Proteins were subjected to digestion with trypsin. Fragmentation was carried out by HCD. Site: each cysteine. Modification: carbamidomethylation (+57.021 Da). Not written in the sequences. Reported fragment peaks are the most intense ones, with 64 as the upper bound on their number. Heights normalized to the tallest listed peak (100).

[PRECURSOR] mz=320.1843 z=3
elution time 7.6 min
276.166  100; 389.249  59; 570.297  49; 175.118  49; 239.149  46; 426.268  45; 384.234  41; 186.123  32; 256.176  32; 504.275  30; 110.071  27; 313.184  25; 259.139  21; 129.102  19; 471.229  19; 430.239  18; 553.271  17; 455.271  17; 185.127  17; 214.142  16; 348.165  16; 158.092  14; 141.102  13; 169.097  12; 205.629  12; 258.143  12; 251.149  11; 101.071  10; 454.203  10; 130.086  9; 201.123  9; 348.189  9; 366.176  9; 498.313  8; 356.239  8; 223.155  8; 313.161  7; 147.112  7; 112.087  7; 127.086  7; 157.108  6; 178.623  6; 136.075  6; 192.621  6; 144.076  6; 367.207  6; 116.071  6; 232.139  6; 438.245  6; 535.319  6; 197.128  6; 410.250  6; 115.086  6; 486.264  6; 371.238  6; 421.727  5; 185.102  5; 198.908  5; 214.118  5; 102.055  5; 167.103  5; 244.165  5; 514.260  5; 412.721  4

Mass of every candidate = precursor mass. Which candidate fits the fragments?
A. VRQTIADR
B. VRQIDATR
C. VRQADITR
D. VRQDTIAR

Option: C; peptide: VRQADITR. The counts of b and y ions that match are 5 for A, 6 for B, 10 for C and 5 for D.

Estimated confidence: very strong, 99%
Identified fragments: Q immonium at 101.071, R-NH3 immonium at 112.087, y(1)-H2O at 157.108, y(1)-NH3 at 158.092, y(1) at 175.118, y(3)-H2O^2 at 186.123, b(3)^2 at 192.621, b(2)-NH3 at 239.149, b(2) at 256.176, y(2)-NH3 at 259.139, y(2) at 276.166, a(3) at 356.239, b(3)-NH3 at 367.207, y(3)-H2O at 371.238, b(3) at 384.234, y(3) at 389.249, y(7)-NH3^2 at 421.727, y(7)^2 at 430.239, b(4)-NH3 at 438.245, b(4) at 455.271, internal-RQAD at 471.229, y(4)-H2O at 486.264, y(4) at 504.275, b(5)-NH3 at 553.271, b(5) at 570.297